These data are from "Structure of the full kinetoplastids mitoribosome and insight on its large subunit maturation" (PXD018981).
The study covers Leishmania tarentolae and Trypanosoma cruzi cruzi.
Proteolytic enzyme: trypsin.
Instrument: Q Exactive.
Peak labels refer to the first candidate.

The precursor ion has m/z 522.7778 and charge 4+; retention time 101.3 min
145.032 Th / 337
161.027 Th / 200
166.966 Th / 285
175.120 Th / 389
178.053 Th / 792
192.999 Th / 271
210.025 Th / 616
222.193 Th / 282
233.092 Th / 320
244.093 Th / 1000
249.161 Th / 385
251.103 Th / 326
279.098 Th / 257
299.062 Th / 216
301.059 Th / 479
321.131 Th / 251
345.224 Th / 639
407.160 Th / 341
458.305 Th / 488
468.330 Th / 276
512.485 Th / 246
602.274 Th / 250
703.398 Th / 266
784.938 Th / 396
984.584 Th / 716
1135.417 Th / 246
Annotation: 175.120 [y1], 251.103 [a2], 279.098 [b2], 345.224 [y3], 407.160 [b3], 458.305 [y4], 703.398 [y13^2], 784.938 [y14^2], 984.584 [y9]
Proposed peptide: YDQLYGINHPDVSKIGIR
Probability correct: 0.90
Other possibilities: -
Mods: none
Molecular formula: C94H146N26O28
Error: +1.0 ppm
Backbone bonds with an ion: 8 of 17
Protein's organism: Leishmania tarentolae
Residues the ladder does not order: Y1-D2, G6-H9, P10-K14, G16-I17